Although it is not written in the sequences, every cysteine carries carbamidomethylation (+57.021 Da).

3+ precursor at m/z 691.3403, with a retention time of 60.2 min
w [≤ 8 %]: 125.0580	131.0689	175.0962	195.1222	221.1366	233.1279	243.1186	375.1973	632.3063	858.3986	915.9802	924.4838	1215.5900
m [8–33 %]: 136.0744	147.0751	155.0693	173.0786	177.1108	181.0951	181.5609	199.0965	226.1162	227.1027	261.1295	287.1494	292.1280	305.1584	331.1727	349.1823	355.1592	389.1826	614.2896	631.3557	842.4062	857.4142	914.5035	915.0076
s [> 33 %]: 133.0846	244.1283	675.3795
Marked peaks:
- 136.0744: immonium Y
- 147.0751: y1
- 226.1162: y2-H2O
- 227.1027: y2-NH3
- 244.1283: y2
- 292.1280: b2
- 355.1592: y3-NH3
- 389.1826: b3
- 614.2896: internal PQPYQ
- 632.3063: y5
- 842.4062: b7
- 857.4142: y7
- 1215.5900: b10
Peptide: YQPVPEQPLYPQPYQPQ (90%)
Monoisotopic mass: 2071.0051 Da
Mass error: -2.9 ppm
Matched intensity: 33%
Cleavages seen: 7 of 16
Source protein: Statherin (STATH, P02808)
Protein positions: 40-56
Precursor neutral mass: 2070.999 Da

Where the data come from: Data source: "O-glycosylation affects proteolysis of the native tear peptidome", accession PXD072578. The analysed material came from Homo sapiens. Recorded for this sample: material: tear fluid; extract: endogenous peptides (10 kDa filtrate). These are peptides measured without any protease digest. Spectra from Orbitrap Eclipse, fragmentation method HCD.